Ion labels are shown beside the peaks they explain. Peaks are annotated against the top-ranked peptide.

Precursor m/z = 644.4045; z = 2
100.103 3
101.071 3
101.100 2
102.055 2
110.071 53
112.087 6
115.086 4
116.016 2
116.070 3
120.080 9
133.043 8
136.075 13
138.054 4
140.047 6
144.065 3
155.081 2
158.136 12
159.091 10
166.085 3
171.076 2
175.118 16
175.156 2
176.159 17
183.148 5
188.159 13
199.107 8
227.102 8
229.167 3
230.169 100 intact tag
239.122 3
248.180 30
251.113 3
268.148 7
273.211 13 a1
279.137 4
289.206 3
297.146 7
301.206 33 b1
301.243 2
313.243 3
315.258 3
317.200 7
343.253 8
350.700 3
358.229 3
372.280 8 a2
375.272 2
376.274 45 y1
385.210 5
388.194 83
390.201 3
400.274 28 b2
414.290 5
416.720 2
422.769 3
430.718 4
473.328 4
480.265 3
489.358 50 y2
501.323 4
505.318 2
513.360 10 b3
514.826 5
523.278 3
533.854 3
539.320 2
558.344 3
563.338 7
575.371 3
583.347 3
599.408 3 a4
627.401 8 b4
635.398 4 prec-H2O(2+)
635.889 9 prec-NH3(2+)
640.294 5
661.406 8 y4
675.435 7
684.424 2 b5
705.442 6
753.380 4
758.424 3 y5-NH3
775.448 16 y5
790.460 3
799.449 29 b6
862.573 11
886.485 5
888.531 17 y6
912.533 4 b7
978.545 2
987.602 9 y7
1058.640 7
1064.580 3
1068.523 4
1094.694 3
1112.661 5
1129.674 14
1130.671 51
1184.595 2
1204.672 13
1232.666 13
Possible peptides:
* [+229.1629]-AVLNGDLK[+229.1629]	almost certain
Mods: a TMT 6/10/11-plex tag on the N-terminus and a TMT 6/10/11-plex tag on K8 | Chemical formula: C52[13C]8H104N12[15N]2O16 | Theoretical neutral mass: 1286.7964 Da | Mass error: -1.5 ppm | Share of listed intensity explained: 39% | Bonds covered: 7 of 7 | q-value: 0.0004 | Protein match: 26S proteasome regulatory subunit RPN3 (NEMVEDRAFT_v1g233482, A7SQQ7) | Organism: Nematostella vectensis | Measured neutral mass: 1286.794 Da

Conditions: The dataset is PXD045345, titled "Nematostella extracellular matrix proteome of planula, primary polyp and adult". The sample was sourced from Nematostella vectensis. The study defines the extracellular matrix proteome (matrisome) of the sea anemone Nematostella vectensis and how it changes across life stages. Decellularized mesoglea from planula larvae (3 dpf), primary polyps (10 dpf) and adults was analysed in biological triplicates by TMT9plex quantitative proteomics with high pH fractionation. Experimental condition: material: decellularized mesoglea (extracellular matrix). Protease for the digest: trypsin. Data acquired on Q Exactive.